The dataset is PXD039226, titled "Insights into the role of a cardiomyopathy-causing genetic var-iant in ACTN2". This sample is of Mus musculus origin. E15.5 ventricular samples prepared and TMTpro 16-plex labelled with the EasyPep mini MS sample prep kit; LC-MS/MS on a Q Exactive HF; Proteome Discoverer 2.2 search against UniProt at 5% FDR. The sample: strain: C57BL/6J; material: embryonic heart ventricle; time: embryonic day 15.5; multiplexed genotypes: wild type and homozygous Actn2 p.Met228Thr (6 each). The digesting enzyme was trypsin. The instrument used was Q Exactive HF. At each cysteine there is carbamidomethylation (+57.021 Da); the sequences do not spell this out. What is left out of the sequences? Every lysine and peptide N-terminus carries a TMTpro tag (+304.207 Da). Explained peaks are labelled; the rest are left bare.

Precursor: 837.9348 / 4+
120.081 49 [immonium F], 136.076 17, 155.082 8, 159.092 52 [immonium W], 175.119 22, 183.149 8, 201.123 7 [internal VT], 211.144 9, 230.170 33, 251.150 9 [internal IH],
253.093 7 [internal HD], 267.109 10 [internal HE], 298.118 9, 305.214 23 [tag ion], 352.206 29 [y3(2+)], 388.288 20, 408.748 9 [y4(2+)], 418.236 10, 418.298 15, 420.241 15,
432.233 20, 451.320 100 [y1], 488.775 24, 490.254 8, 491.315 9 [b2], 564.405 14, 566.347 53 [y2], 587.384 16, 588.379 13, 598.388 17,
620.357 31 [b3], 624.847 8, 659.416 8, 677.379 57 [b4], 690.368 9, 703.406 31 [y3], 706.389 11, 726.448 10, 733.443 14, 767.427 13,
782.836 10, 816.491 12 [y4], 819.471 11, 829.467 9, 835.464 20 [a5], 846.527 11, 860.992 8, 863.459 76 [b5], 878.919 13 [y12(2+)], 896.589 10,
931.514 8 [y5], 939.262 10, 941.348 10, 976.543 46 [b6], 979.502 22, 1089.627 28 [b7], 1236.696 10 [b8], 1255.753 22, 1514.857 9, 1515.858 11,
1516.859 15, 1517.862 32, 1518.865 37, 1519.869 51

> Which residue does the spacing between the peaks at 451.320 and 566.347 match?
The spacing of 115.027 matches aspartate (D), whose residue mass is 115.027.

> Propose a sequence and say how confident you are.
SVEGWILFVTGVHEEATEEDIHDK (99%)
Looks chimeric with: DSLLIIQWNIR/2 at m/z 838.00, with 175.119 y1, 733.443 b4, 829.467 y6, 846.527 b5, 1255.753 y10